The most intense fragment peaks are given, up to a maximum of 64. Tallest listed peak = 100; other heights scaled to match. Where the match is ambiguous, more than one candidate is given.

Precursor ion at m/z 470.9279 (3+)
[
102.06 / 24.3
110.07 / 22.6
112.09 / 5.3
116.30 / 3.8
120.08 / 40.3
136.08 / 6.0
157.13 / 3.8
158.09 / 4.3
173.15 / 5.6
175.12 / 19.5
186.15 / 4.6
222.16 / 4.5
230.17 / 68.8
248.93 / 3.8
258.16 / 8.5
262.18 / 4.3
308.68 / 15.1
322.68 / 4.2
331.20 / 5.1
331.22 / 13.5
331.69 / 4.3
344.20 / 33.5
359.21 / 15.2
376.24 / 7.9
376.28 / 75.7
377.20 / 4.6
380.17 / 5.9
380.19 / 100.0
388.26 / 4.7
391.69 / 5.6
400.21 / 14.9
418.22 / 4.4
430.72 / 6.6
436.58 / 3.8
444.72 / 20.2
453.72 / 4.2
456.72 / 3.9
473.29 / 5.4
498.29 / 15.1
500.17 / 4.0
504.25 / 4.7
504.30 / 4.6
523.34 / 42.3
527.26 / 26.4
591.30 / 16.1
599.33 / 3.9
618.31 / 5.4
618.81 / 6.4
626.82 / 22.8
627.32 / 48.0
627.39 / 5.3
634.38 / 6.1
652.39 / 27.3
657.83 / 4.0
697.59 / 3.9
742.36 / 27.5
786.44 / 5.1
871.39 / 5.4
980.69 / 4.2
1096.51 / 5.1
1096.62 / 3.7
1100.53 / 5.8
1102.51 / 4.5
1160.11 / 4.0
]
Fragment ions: {"imm E": 102.06, "imm R-NH3": 112.09, "imm F": 120.08, "intact tag": 230.17, "b2++": 258.16, "y2++": 262.18, "b3++": 322.68, "a1": 331.22, "b1": 359.21, "y1": 376.28, "b4++": 380.19, "b5++": 444.72, "b2-NH3": 498.29, "y2": 523.34, "b3-NH3": 627.32, "y3-H2O": 634.38, "y3": 652.39, "b4-NH3": 742.36, "b5-NH3": 871.39}
Top hit: (+229.16)-EREDEFK(+229.16) (0.98)
Mods: a TMT 6/10/11-plex tag on the N-terminus and a TMT 6/10/11-plex tag on K7; Formula: C56[13C]8H101N13[15N]2O20; Theoretical neutral mass: 1409.7556 Da; Error: +4.4 ppm; Explained intensity: 61%; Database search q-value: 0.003; Precursor neutral mass: 1409.762 Da

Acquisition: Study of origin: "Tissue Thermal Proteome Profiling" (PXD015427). The sample was obtained from Rattus norvegicus. Heated tissue or blood lysates processed with modified SP3, trypsin digestion, TMT10 labelling; shotgun LC-MS/MS on Q Exactive and Orbitrap Fusion Lumos. Digestion of the proteins employed trypsin. Acquired with HCD fragmentation.